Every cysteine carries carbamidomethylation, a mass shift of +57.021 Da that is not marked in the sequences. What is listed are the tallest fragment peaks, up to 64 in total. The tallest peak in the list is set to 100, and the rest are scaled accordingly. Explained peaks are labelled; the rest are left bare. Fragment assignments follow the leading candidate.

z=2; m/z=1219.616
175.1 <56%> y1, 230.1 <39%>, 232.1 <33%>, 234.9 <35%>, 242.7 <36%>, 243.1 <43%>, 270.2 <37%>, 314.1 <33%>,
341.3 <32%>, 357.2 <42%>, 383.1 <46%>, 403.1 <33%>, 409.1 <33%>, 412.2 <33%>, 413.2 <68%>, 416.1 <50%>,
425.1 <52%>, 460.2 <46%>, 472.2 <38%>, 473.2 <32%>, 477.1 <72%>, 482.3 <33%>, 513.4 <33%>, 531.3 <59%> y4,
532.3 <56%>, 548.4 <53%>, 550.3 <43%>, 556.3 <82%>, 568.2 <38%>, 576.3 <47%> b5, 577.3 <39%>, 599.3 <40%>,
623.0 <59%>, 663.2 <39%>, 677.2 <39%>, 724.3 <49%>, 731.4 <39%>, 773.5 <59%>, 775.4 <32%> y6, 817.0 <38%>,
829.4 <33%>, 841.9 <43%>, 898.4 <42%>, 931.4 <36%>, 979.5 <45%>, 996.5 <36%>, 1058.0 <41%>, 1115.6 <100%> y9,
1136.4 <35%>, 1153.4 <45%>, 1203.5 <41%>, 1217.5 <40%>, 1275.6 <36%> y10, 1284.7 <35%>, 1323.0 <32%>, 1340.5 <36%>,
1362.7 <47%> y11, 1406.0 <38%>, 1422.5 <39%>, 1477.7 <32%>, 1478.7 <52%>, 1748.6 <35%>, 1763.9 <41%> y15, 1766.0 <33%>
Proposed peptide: VYNQAVSSINSCLQVMLLNER - 0.90
Monoisotopic mass: 2437.2094 Da
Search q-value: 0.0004
Source protein: Dynamin N-terminal domain-containing protein (Tery_4018, Q10XI8)
Protein positions: 763-783
Precursor neutral mass: 2437.217 Da
Residues whose order the peaks leave open: V1-A5, S7-N10, L13-V15, M16-L17, L18-E20

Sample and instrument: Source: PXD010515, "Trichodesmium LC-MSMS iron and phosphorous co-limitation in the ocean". Source organism: Trichodesmium erythraeum IMS101. The sample: strain: IMS101. For digestion, trypsin was used. Spectra from Orbitrap Fusion. Low-resolution MS/MS; allow 0.5 m/z on fragment masses.